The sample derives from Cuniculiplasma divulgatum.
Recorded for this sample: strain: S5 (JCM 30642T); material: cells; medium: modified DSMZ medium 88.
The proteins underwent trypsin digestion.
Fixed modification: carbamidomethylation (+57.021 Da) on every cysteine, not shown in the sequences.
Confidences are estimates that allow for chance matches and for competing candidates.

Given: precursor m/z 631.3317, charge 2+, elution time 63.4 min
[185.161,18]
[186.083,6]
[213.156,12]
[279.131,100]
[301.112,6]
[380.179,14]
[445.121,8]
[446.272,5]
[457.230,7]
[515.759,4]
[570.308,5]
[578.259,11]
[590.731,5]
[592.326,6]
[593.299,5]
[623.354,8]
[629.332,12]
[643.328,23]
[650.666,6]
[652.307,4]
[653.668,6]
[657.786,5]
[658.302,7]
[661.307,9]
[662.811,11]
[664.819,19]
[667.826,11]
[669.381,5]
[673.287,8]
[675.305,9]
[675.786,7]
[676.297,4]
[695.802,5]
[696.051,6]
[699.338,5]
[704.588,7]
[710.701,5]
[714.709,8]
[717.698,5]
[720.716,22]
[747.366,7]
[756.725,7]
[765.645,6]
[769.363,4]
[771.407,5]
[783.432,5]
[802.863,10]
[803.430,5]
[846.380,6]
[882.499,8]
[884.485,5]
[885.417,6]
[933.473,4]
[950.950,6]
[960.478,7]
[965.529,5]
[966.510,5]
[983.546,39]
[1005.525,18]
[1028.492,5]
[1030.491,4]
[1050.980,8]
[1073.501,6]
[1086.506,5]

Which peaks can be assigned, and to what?
185.161 a2, 213.156 b2, 279.131 y2, 380.179 y3, 457.230 internal-VLDE, 570.308 b5, 593.299 y5, 669.381 b6, 783.432 b7, 882.499 b8, 965.529 b9-H2O, 966.510 b9-NH3, 983.546 b9

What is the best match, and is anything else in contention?
IVLDEVNVTPY, probability 0.90

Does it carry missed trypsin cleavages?
No, none.

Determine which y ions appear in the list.
y2, y3 and y5.

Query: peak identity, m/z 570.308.
The peak at m/z 570.308 comes from b5, that is, the first 5 residues (IVLDE), charge 1+.